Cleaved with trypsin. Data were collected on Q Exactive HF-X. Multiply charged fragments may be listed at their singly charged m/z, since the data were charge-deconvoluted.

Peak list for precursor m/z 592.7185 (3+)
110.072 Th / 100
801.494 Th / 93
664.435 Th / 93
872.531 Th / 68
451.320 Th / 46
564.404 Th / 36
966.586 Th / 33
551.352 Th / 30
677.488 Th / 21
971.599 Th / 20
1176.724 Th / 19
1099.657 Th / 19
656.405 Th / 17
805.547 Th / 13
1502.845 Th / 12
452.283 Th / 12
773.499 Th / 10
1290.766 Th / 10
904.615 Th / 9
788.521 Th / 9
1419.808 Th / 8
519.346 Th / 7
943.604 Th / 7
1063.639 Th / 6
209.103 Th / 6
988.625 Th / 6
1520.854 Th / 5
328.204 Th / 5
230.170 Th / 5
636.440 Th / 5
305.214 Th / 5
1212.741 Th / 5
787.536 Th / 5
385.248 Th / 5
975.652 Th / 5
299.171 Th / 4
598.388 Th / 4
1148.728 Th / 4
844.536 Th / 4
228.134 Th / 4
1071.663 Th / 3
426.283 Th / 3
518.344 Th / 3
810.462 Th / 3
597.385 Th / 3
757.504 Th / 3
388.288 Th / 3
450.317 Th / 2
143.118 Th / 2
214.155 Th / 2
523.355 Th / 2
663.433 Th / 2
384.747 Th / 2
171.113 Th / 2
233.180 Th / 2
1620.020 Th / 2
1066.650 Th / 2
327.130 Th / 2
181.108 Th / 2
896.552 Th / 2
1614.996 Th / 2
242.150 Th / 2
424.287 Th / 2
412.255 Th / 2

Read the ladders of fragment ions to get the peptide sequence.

The precursor ion at m/z 592.7185 carries charge 3+, so its neutral mass is 1775.134 Da.

y series, C-terminal end first, starting from the mass of water plus a proton (19.018):
y1 451.320: +432.302 = K(+304.21)
y2 564.404: +113.084 = L/I
y3 677.488: +113.084 = L/I
y4 805.547: +128.059 = Q
y5 904.615: +99.068 = V
y6 975.652: +71.037 = A
MH+ minus the last y ion: 800.49 = unidentified residues

The b series goes from the N-terminus, and its starting value is a proton (1.007):
b1 452.283: +451.276 = F with the terminal +304.21
b2 551.352: +99.069 = V
b3 664.435: +113.083 = L/I
b4 801.494: +137.059 = H
b5 872.531: +71.037 = A
b6 971.599: +99.068 = V
b7 1099.657: +128.058 = Q
b8 1212.741: +113.084 = L/I
Interval from the last b ion to the full peptide (MH+ less H2O): 545.39 = perhaps K(+304.21) + L/I (order unknown)

The matching peptide is [TMTpro]-FVLHAVQLIK[TMTpro]; 1775.132 Da is its calculated mass. Caveat: nothing in these steps tells L from I.

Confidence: very high, 99%
Matched peaks: 110.072 = imm(H) | 801.494 = b4 | 664.435 = b3 | 872.531 = b5 | 451.320 = y1 | 564.404 = y2 | 551.352 = b2 | 677.488 = y3 | 971.599 = b6 | 1099.657 = b7 | 805.547 = y4 | 452.283 = b1 | 773.499 = a4 | 904.615 = y5 | 788.521 = y4-NH3 | 943.604 = a6 | 209.103 = int(HA) | 636.440 = a3 | 305.214 = whole tag | 1212.741 = b8 | 787.536 = y4-H2O | 975.652 = y6 | 299.171 = int(AVQ) | 844.536 = a5 | 228.134 = int(VQ) | 1071.663 = a7 | 143.118 = int(AV-CO) | 214.155 = int(QL-CO) | 523.355 = a2 | 171.113 = int(AV) | 181.108 = int(HA-CO) | 242.150 = int(QL) | 424.287 = a1 | 412.255 = int(AVQL)